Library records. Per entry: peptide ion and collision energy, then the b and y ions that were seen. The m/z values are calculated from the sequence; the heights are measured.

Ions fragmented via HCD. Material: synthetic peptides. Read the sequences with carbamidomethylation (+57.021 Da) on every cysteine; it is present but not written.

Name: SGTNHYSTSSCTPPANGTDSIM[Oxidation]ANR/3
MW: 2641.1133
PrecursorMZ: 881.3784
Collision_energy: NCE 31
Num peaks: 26
175.119 6 y1
289.162 2 y2
360.199 5 y3
497.210 10 b5
507.234 5 y4
511.712 1 b10++
583.267 1 y11++
620.318 2 y5
631.793 11 y12++
660.274 21 b6
680.320 100 y13++
707.350 11 y6
730.844 1 y14++
747.306 7 b7
822.377 6 y7
848.353 8 b8
923.425 4 y8
935.385 6 b9
980.447 13 y9
1022.417 7 b10
1094.490 10 y10
1165.527 6 y11
1182.448 4 b11
1262.579 17 y12
1283.496 13 b12
1359.632 13 y13

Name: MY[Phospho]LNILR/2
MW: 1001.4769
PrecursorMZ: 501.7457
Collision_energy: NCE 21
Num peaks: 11
175.119 20 y1
288.203 33 y2
375.077 80 b2
401.287 17 y3
488.161 20 b3
515.330 33 y4
602.204 14 b4
628.414 100 y5
715.288 17 b5
828.373 7 b6
871.444 61 y6

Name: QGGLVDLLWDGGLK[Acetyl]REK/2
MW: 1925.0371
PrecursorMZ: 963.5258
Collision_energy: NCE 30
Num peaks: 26
147.113 3 y1
186.087 8 b2
243.109 12 b3
356.193 25 b4
432.257 4 y3
455.261 3 b5
570.288 9 b6
602.362 9 y4
622.343 5 y10++
678.885 25 y11++
683.372 12 b7
736.399 13 y12++
772.468 4 y6
785.933 13 y13++
796.456 12 b8
829.489 100 y7
870.986 18 y15++
890.473 11 b16++
899.497 14 y16++
944.516 43 y8
1097.563 9 b10
1130.595 99 y9
1243.679 49 y10
1356.763 35 y11
1471.790 47 y12
1570.859 15 y13

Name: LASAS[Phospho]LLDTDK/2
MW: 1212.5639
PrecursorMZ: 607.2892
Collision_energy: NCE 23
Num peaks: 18
147.113 9 y1
185.128 73 b2
262.140 4 y2
272.160 17 b3
343.198 6 b4
363.187 17 y3
478.214 29 y4
515.229 60 y9++
550.747 25 y10++
591.298 24 y5
623.280 4 b6
704.383 12 y6
851.391 7 b8
871.381 29 y7
942.418 19 y8
1029.450 100 y9
1067.466 4 b10
1100.487 24 y10

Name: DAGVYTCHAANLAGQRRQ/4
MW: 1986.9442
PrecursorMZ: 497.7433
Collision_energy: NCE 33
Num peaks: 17
147.076 34 y1
187.071 44 b2
244.093 33 b3
303.178 3 y2
343.161 5 b4
407.890 18 y11+++
461.234 33 y12+++
494.916 37 y13+++
507.284 22 y9++
542.802 66 y10++
549.271 100 y14+++
582.294 9 y15+++
601.301 32 y16+++
611.332 83 y11++
691.347 75 y12++
741.871 68 y13++
823.402 38 y14++

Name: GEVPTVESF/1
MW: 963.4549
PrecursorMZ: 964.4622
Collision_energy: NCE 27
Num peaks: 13
187.071 3 b2
253.118 4 y2
286.140 8 b3
382.161 2 y3
383.193 3 b4
481.229 4 y4
484.240 12 b5
582.277 1 y5
583.309 20 b6
679.330 100 y6
712.351 15 b7
778.398 8 y7
799.383 7 b8

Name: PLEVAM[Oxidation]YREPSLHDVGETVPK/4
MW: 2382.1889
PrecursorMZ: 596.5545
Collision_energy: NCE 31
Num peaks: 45
147.113 12 y1
211.144 26 b2
244.166 100 y2
340.187 14 b3
343.234 2 y3
439.255 4 b4
444.282 3 y4
491.254 14 y9++
510.292 2 b5
513.926 3 b13+++
547.796 1 y10++
552.268 15 b14+++
553.271 4 b9++
573.324 1 y5
576.297 1 y15+++
585.291 3 b15+++
591.312 3 y11++
604.298 4 b16+++
630.346 12 y6
639.838 7 y12++
645.313 8 b11++
647.312 10 b17+++
648.988 5 y17+++
657.328 1 b6
680.995 6 b18+++
682.010 11 y18+++
701.855 4 b12++
704.359 7 y13++
725.025 29 y19+++
729.414 9 y7
762.719 18 y20+++
770.385 3 b13++
782.410 5 y14++
820.391 2 b7
827.898 5 b14++
844.441 16 y8
863.942 2 y15++
877.433 2 b15++
905.943 2 b16++
937.459 2 y16++
970.465 3 b17++
972.978 7 y17++
981.500 5 y9
1020.988 3 b18++
1022.512 7 y18++

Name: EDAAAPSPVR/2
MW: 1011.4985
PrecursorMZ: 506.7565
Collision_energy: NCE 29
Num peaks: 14
175.119 3 y1
245.077 9 b2
278.166 9 y5++
313.685 3 y6++
316.114 12 b3
371.240 2 y3
387.151 7 b4
458.188 3 b5
458.272 3 y4
555.325 100 y5
626.362 28 y6
697.399 14 y7
768.436 9 y8
883.463 2 y9

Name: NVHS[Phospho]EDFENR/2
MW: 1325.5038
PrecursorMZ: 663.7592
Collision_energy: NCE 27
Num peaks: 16
175.119 3 y1
214.119 4 b2
289.162 11 y2
351.178 15 b3
418.204 4 y3
518.176 1 b4
557.203 100 y8++
565.273 13 y4
606.738 16 y9++
680.300 8 y5
762.245 5 b6
809.342 6 y6
909.314 2 b7
976.341 17 y7
1038.356 3 b8
1113.400 5 y8

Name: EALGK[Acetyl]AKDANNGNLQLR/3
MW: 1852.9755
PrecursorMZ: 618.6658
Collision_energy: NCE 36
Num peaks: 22
175.119 47 y1
201.087 68 b2
288.203 43 y2
314.171 3 b3
416.262 60 y3
529.346 66 y4
621.831 26 y11++
643.389 47 y5
657.350 34 y12++
700.410 100 y6
742.402 16 y13++
770.913 58 y14++
814.453 59 y7
827.455 25 y15++
840.439 8 b16++
855.457 2 b8
928.496 37 y8
999.533 41 y9
1040.537 3 b10
1114.560 63 y10
1242.655 20 y11
1313.692 22 y12

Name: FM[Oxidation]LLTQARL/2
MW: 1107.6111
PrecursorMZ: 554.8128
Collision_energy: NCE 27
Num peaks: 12
288.203 2 y2
295.111 41 b2
359.240 5 y3
408.195 25 b3
481.279 5 y8++
487.299 9 y4
489.266 3 b8++
521.279 3 b4
588.346 47 y5
701.430 49 y6
814.515 100 y7
961.550 5 y8

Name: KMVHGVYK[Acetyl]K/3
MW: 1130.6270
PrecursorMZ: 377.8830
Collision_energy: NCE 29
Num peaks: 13
147.113 38 y1
248.639 13 b4++
317.218 43 y2
359.211 8 b3
387.219 100 y6++
436.753 15 y7++
480.282 52 y3
496.270 5 b4
502.273 40 y8++
579.350 10 y4
636.372 64 y5
773.430 19 y6
815.423 2 b7

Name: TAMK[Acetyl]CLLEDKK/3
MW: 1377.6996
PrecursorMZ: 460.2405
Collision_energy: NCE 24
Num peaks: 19
138.108 1 y2++
147.113 4 y1
173.092 19 b2
275.208 13 y2
316.684 3 y5++
317.638 2 b5++
390.235 4 y3
453.242 3 y7++
474.238 3 b4
519.277 15 y4
538.294 19 y8++
603.815 100 y9++
632.361 14 y5
634.269 9 b5
639.333 35 y10++
745.445 5 y6
747.353 8 b6
905.476 9 y7
1075.582 3 y8